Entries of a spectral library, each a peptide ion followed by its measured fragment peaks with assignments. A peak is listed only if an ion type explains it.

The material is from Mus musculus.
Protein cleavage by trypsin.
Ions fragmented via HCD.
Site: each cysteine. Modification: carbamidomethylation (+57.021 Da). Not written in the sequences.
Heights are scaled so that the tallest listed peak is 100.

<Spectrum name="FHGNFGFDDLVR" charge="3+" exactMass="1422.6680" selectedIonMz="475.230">
<mz>110.072 120.081 158.092 175.119 177.102 195.088 205.098 231.062 257.139 257.161 263.102 274.187 285.135 293.622 309.131 319.139 322.134 324.145 342.155 344.145 387.271 428.204 456.198 502.298 599.315 603.266 617.325 632.294 643.265 660.288 764.393 821.412</mz>
<abundance>13 100 2 25 5 2 2 2 3 4 5 10 16 2 2 2 1 2 5 3 25 2 11 25 5 5 48 6 5 19 14 3</abundance>
<assignment>"immonium H" "immonium F" "y1-NH3" "y1" "int. FG-CO" "int. HG" "int. FG" "int. DD" "a2" "y2-NH3" "int. FD" "y2" "b2" "b5-NH3++" "int. HGN" "int. GNF" "b6-NH3++" "b3-H2O" "b3" "int. DDL" "y3" "a4" "b4" "y4" "y5-H2O" "b5" "y5" "a6" "b6-NH3" "b6" "y6" "y7"</assignment>
</Spectrum>
ID confidence: 0.99

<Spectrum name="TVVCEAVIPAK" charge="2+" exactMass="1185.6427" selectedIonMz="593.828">
<mz>129.102 147.113 173.129 201.124 260.106 315.202 361.118 428.286 460.186 598.394 727.439 887.465 986.534</mz>
<abundance>21 9 100 46 7 62 9 19 26 5 16 18 9</abundance>
<assignment>"y1-H2O" "y1" "a2" "b2" "int. VC" "y3" "int. CEA" "y4" "int. VCEA" "y6" "y7" "y8" "y9"</assignment>
</Spectrum>
ID confidence: 0.99

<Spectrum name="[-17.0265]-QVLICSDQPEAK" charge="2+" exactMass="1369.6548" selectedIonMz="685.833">
<mz>129.103 130.087 133.043 147.113 183.113 199.109 199.181 200.140 209.092 218.150 227.103 227.176 248.070 274.122 296.197 298.140 324.192 363.098 409.282 437.276 444.246 467.702 491.157 554.295 555.277 572.305 774.363 916.386 917.367 934.394 1047.479</mz>
<abundance>11 9 10 13 4 3 24 3 3 27 8 4 3 7 7 13 28 9 14 15 84 8 13 9 25 15 48 4 9 100 11</abundance>
<assignment>"y1-H2O" "y1-NH3" "immonium C(cam)" "y1" "a2" "int. PE-CO" "int. LI-CO" "y2-H2O" "int. PE-H2O" "y2" "int. PE" "int. LI" "int. CS" "int. IC" "a3" "int. PEA" "b3" "int. CSD" "a4" "b4" "y4" "y8++" "int. CSDQ" "y5-H2O" "y5-NH3" "y5" "y7" "y8-H2O" "y8-NH3" "y8" "y9"</assignment>
</Spectrum>
ID confidence: 0.99

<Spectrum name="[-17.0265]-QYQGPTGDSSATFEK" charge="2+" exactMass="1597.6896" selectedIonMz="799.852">
<mz>101.071 120.081 127.087 129.102 130.087 136.076 147.113 155.082 171.113 181.097 186.087 199.108 238.119 247.108 249.124 256.130 258.145 275.102 276.155 277.119 292.129 349.151 371.156 375.168 403.161 423.225 458.190 460.182 512.733 524.273 561.263 570.264 589.770 595.308 640.274 641.263 653.800 682.339 751.366 769.373 884.402 923.411 941.421 1024.460 1042.469 1121.514 1139.522 1178.531 1196.544</mz>
<abundance>40 5 12 17 5 19 24 14 26 10 4 18 13 46 4 11 23 30 20 4 24 12 19 6 70 38 4 44 4 38 4 21 10 17 12 4 11 23 5 55 24 12 100 5 53 14 50 13 64</abundance>
<assignment>"immonium Q" "immonium F" "int. GP-CO" "y1-H2O" "y1-NH3" "immonium Y" "y1" "int. GP" "int. PT-CO" "int. PT-H2O" "int. QG" "int. PT" "int. GPT-H2O" "a2" "int. TF" "int. GPT" "y2-H2O" "b2" "y2" "int. FE" "int. YQ" "int. YQG" "int. PTGD" "a3" "b3" "y3" "int. PTGDS" "b4" "y10-H2O++" "y4" "y11-H2O++" "y11++" "y12-H2O++" "y5" "b6-H2O" "b6-NH3" "y13-H2O++" "y6" "y7-H2O" "y7" "y8" "y9-H2O" "y9" "y10-H2O" "y10" "y11-H2O" "y11" "y12-H2O" "y12"</assignment>
</Spectrum>
ID confidence: 0.99